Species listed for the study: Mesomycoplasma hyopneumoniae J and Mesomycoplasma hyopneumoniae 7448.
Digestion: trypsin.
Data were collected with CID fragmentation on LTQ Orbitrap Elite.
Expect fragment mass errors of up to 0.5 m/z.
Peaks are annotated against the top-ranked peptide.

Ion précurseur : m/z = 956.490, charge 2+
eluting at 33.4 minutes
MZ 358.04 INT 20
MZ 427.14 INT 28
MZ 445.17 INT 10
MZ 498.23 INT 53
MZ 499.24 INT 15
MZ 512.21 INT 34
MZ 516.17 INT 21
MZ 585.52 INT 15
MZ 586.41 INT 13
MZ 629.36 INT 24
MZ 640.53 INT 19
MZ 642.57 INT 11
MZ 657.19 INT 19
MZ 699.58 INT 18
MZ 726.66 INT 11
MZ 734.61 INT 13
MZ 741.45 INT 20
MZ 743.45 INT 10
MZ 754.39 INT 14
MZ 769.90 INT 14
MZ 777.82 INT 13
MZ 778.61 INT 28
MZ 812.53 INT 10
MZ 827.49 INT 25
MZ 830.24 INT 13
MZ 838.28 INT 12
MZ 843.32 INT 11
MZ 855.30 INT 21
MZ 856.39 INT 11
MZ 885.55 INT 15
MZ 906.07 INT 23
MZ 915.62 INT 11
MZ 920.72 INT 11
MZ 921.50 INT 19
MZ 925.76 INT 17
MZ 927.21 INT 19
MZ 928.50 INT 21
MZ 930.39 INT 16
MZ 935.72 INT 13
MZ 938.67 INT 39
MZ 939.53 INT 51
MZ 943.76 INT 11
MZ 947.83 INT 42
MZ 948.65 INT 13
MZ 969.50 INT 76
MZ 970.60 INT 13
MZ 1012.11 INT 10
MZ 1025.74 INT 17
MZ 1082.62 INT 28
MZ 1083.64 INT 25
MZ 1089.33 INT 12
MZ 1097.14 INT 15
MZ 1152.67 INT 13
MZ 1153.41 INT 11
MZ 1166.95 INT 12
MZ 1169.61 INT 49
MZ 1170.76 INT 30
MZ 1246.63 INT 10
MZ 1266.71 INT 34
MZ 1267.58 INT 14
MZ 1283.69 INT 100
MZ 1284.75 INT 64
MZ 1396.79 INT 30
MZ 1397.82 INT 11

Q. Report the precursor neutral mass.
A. Multiplying (m/z − 1.00728) by 2 gives a neutral mass of 1910.965 Da.

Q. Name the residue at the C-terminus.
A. R, that is, arginine.

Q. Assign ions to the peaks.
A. {"427.14": "b4-H2O", "445.17": "b4", "498.23": "b5-H2O", "512.21": "y4", "516.17": "b5", "585.52": "y10++", "629.36": "b6", "642.57": "y11++", "734.61": "y13++", "741.45": "y6", "743.45": "b7", "827.49": "y15++", "947.83": "prec-H2O++", "969.50": "y8", "970.60": "y8 isotope", "1082.62": "y9", "1169.61": "y10", "1170.76": "y10 isotope", "1283.69": "y11", "1284.75": "y11 isotope", "1396.79": "y12", "1397.82": "y12 isotope"}

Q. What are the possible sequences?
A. [-17.0265]-QFVSAINSINNTKSSYR (prob. 0.99)

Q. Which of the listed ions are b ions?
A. b4, b5, b6 and b7.

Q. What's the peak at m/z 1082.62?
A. Peak at m/z 1082.62, assigned y9: the last 9 residues (INNTKSSYR), charge 1+.

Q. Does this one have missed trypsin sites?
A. Yes, 1: after K13.

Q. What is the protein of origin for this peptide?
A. Putative p76 membrane protein (MHJ_0494, Q4A9J1, Mesomycoplasma hyopneumoniae), residues 1104 to 1120.